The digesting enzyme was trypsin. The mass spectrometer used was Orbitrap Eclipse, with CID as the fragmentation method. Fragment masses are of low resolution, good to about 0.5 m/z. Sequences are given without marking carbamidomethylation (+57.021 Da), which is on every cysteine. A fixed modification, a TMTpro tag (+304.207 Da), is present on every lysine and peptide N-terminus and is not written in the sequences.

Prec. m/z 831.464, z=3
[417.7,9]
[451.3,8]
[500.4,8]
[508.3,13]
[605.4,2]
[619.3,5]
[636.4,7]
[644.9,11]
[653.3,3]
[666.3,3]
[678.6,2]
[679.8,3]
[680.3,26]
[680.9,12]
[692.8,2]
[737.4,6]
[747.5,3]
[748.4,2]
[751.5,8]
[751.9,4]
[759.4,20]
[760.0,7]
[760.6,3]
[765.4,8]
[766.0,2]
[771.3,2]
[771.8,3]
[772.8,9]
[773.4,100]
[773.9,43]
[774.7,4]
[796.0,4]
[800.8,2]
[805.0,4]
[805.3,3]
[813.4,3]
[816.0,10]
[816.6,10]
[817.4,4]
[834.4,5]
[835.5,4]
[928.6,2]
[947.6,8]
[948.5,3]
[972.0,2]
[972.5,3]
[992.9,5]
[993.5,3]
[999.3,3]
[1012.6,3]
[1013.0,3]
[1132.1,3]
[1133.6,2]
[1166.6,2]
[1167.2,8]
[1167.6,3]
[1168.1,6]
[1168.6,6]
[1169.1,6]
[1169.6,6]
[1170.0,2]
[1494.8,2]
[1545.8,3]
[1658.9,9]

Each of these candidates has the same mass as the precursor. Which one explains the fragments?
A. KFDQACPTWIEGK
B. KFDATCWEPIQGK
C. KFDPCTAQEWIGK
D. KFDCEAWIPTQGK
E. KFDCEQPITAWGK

D, namely KFDCEAWIPTQGK. b and y ion matches: 10 for A, 12 for B, 10 for C, 19 for D and 10 for E.

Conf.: 99%
Fragment ions:
mz,ion
451.3,y1+
508.3,y2+
636.4,y3+
834.4,y5+
417.7,y5++
947.6,y6+
1133.6,y7+
747.5,y10++
805.0,y11++
500.4,b3++
644.9,b5++
680.3,b6++
1545.8,b7+
773.4,b7++
1658.9,b8+
992.9,b11++
619.3,y3-NH3+
816.6,y5-H2O+
948.5,y6+ 13C